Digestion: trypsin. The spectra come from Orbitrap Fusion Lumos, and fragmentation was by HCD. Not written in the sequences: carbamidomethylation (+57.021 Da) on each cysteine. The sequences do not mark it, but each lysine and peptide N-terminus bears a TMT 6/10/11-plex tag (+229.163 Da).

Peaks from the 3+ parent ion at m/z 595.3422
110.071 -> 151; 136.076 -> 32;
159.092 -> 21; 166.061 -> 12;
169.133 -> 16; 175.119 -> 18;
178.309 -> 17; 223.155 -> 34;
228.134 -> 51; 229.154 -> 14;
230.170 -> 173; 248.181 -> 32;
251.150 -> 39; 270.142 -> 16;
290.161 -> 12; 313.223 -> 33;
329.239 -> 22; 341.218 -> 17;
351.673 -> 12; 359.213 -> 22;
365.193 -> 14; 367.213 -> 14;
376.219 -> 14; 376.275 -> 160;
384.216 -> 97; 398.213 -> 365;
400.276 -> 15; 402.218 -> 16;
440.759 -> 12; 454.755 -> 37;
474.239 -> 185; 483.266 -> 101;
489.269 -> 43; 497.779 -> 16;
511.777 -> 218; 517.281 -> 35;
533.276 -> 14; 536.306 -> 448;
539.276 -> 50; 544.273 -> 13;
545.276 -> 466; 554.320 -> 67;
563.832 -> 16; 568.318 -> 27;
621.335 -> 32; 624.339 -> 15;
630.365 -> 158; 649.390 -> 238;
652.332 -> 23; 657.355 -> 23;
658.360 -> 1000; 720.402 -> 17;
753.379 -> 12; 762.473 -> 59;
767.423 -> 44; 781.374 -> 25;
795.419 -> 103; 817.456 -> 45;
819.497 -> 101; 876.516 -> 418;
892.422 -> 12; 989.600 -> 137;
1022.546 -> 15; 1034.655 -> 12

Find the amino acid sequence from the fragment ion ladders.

The precursor at m/z 595.3422, charge 3+, has a neutral mass of 1783.005 Da.

The y series is read from the C-terminus and starts from water plus a proton (19.018):
y1 376.275: +357.257 = K(+229.16)
y2 536.306: +160.031 = C(+57.02)
y3 649.390: +113.084 = L/I
y4 762.473: +113.083 = L/I
y5 819.497: +57.024 = G
y6 876.516: +57.019 = G
y7 989.600: +113.084 = L/I
Remainder from the last y ion to MH+: 794.41 = an unread stretch

The b series is read from the N-terminus and starts from a proton (1.007):
b1 359.213: +358.206 = E with the terminal +229.16
b2 474.239: +115.026 = D
b3 545.276: +71.037 = A
b4 658.360: +113.084 = L/I
b5 795.419: +137.059 = H
b? 1022.546: +227.127 = a mass that would fit A + R, or L/I + N, or Q + V

EDAIHLGGLICK matches; calculated mass 1783.007 Da. These steps cannot tell L from I.

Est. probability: 99%
Peak identities: 110.071 = imm H, 223.155 = int. IH-CO, 228.134 = int. LGG, 230.170 = cleaved tag, 251.150 = int. IH, 341.218 = int. LGGL, 359.213 = b(1), 365.193 = int. HLGG, 376.275 = y(1), 398.213 = b(5)++, 454.755 = b(6)++, 474.239 = b(2), 483.266 = b(7)++, 511.777 = b(8)++, 517.281 = a(3), 536.306 = y(2), 545.276 = b(3), 563.832 = y(8)++, 568.318 = b(9)++, 630.365 = a(4), 649.390 = y(3), 658.360 = b(4), 762.473 = y(4), 767.423 = a(5), 795.419 = b(5), 819.497 = y(5), 876.516 = y(6), 989.600 = y(7), 1022.546 = b(8)